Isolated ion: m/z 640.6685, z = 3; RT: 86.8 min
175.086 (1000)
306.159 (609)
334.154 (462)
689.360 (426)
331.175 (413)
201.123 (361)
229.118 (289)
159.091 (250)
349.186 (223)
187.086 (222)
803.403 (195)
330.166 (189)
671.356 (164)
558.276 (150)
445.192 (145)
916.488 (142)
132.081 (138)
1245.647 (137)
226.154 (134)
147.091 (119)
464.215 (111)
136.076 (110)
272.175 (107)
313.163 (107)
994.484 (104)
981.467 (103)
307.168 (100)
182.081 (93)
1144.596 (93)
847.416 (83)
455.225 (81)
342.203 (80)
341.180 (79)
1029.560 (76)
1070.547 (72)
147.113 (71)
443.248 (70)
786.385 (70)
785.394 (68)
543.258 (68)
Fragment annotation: 147.113 -> y1 +K, 349.186 -> y2 +W(+15.99), 464.215 -> y3 +D, 689.360 -> y5 +PK, 803.403 -> y6 +N, 916.488 -> y7 +L, 1029.560 -> y8 +L, 1144.596 -> y9 +D, 1245.647 -> y10 +T, 334.154 -> b2 +FW, 331.175 -> y2-H2O, 671.356 -> y5-H2O, 785.394 -> y6-H2O, 786.385 -> y6-NH3, 306.159 -> a2, 201.123 -> LD-CO internal, 226.154 -> PK internal, 229.118 -> LD internal, 330.166 -> DIT internal, 341.180 -> PKD internal, 342.203 -> LDI internal, 443.248 -> LDIT internal, 445.192 -> DITD internal, 455.225 -> NPKD internal, 543.258 -> PKDW(+15.99) internal, 159.091 -> W immonium
Top hit: FWLDITDLLNPKDW(+15.99)K
Confidence: fair, 70%
Not ruled out: FWIDITDLLNPKDW(+15.99)K (speculative, 20%)
Observed mass: 1918.984 Da

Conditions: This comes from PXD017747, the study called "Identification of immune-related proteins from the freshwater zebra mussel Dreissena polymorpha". The sample was obtained from Dreissena polymorpha. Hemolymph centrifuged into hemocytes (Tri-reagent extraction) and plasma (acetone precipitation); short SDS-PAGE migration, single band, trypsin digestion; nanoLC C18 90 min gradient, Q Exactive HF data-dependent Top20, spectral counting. The digest was prepared with trypsin. Measured on Q Exactive HF.